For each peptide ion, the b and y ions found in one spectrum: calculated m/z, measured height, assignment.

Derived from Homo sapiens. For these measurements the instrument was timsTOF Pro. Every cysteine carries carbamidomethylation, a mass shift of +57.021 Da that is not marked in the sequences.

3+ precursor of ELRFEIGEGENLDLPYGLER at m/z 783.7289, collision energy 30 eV
304.162	33	y2
367.695	48	y6^2
399.235	35	b3
417.246	26	y3
424.237	41	y7^2
474.267	45	y4
487.751	31	b8^2
516.261	36	b9^2
538.293	34	y9^2
546.303	30	b4
580.783	29	b10^2
595.314	27	y10^2
637.330	28	y5
637.804	73	b11^2
675.346	14	b5
688.346	35	y12^2
694.346	68	b12^2
734.383	100	y6
751.860	37	b13^2
752.868	37	y13^2
781.378	46	y14^2
788.430	21	b6
808.402	50	b14^2
837.920	43	y15^2
845.452	21	b7
847.467	52	y7
856.928	23	b15^2
902.442	29	y16^2
962.494	63	y8
966.971	17	b17^2
974.494	24	b8
1031.516	18	b9
1054.026	56	y18^2
1075.578	14	y9
1160.558	37	b10
1189.621	16	y10
1274.601	3	b11
1502.712	27	b13
1615.796	21	b14

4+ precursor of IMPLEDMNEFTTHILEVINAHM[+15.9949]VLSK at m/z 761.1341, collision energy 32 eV
245.132	73	b2
347.229	71	y3
446.297	61	y4
455.269	66	b4
584.311	96	b5
593.333	10	y5
801.429	100	y7
860.974	82	y15^2
915.472	64	y8
985.032	54	y17^2

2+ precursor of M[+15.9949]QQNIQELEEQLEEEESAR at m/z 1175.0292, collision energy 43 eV
276.101	39	b2
333.188	57	y3
404.160	34	b3
462.231	64	y4
518.203	71	b4
591.273	37	y5
631.287	100	b5
720.316	58	y6
759.345	35	b6
849.358	36	y7
888.388	29	b7
962.443	36	y8
1001.472	63	b8
1090.501	63	y9
1130.515	71	b9
1219.544	49	y10
1259.557	23	b10
1348.586	22	y11
1387.616	61	b11
1461.670	20	y12
1590.713	15	y13

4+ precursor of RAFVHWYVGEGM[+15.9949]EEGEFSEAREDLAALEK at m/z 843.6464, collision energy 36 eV
306.174	46	b5^2
389.239	20	y3
399.214	100	b6^2
474.282	32	b4
480.746	41	b7^2
530.280	21	b8^2
558.791	29	b9^2
611.341	46	b5
623.312	35	b10^2
644.398	3	y6
666.344	32	y12^2
725.340	22	b12^2
797.421	12	b6
832.910	21	y15^2
897.431	25	y16^2
1064.465	25	b18^2
1128.502	14	y20^2
1128.986	15	b19^2
1157.013	42	y21^2
1206.547	16	y22^2
1456.651	24	b25^2

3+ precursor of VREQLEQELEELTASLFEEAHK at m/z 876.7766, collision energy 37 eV
355.209	51	y3
506.757	73	b8^2
613.294	96	y5
626.362	29	b5
692.341	52	b11^2
755.405	18	b6
760.362	44	y6
799.407	57	b13^2
873.433	100	y15^2
873.446	69	y7
878.442	43	b15^2
883.463	51	b7
960.479	47	y8
1012.506	9	b8
1031.516	47	y9
1132.563	55	y10
1137.560	6	b19^2
1374.690	33	y12

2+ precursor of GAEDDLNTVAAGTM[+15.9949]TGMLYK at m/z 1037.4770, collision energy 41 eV
423.260	31	y3
488.162	46	b5
601.246	24	b6
712.370	41	y6
715.289	29	b7
816.337	45	b8
859.405	28	y7
915.405	100	b9
960.453	44	y8
986.443	47	b10
1017.474	20	y9
1057.480	32	b11
1088.511	72	y10
1159.549	39	y11